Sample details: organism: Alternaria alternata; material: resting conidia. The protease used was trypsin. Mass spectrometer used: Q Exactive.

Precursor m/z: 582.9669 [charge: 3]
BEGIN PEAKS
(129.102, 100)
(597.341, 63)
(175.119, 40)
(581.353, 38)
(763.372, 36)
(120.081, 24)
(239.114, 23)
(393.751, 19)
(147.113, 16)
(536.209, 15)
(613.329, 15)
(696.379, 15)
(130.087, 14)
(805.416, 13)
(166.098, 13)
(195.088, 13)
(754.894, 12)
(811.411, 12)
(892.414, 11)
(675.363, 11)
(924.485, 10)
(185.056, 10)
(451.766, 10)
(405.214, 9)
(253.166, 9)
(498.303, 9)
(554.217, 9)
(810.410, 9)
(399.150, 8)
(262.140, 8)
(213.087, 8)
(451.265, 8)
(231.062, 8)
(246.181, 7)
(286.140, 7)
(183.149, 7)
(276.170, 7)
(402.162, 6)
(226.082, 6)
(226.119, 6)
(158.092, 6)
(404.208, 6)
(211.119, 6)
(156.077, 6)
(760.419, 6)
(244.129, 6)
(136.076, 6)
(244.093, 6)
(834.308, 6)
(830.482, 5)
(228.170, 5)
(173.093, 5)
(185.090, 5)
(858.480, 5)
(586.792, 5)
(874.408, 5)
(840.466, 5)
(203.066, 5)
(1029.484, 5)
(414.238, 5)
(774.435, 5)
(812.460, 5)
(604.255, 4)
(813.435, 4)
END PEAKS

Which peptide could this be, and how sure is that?
HTAEDIRIDDGHVLR (high)

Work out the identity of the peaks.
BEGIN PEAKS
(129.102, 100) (none)
(597.341, 63) (y10(2+))
(175.119, 40) (y1)
(581.353, 38) (y5)
(763.372, 36) (none)
(120.081, 24) (none)
(239.114, 23) (b2)
(393.751, 19) (none)
(147.113, 16) (none)
(536.209, 15) (b5-H2O)
(613.329, 15) (none)
(696.379, 15) (y6)
(130.087, 14) (none)
(805.416, 13) (y14(2+))
(166.098, 13) (none)
(195.088, 13) (none)
(754.894, 12) (y13(2+))
(811.411, 12) (y7)
(892.414, 11) (none)
(675.363, 11) (none)
(924.485, 10) (y8)
(185.056, 10) (none)
(451.766, 10) (none)
(405.214, 9) (none)
(253.166, 9) (none)
(498.303, 9) (DIRI internal)
(554.217, 9) (b5)
(810.410, 9) (none)
(399.150, 8) (none)
(262.140, 8) (none)
(213.087, 8) (none)
(451.265, 8) (none)
(231.062, 8) (none)
(246.181, 7) (none)
(286.140, 7) (none)
(183.149, 7) (none)
(276.170, 7) (none)
(402.162, 6) (none)
(226.082, 6) (none)
(226.119, 6) (none)
(158.092, 6) (y1-NH3)
(404.208, 6) (none)
(211.119, 6) (a2)
(156.077, 6) (none)
(760.419, 6) (none)
(244.129, 6) (none)
(136.076, 6) (none)
(244.093, 6) (none)
(834.308, 6) (none)
(830.482, 5) (none)
(228.170, 5) (none)
(173.093, 5) (none)
(185.090, 5) (none)
(858.480, 5) (none)
(586.792, 5) (none)
(874.408, 5) (none)
(840.466, 5) (none)
(203.066, 5) (none)
(1029.484, 5) (none)
(414.238, 5) (none)
(774.435, 5) (none)
(812.460, 5) (none)
(604.255, 4) (none)
(813.435, 4) (none)
END PEAKS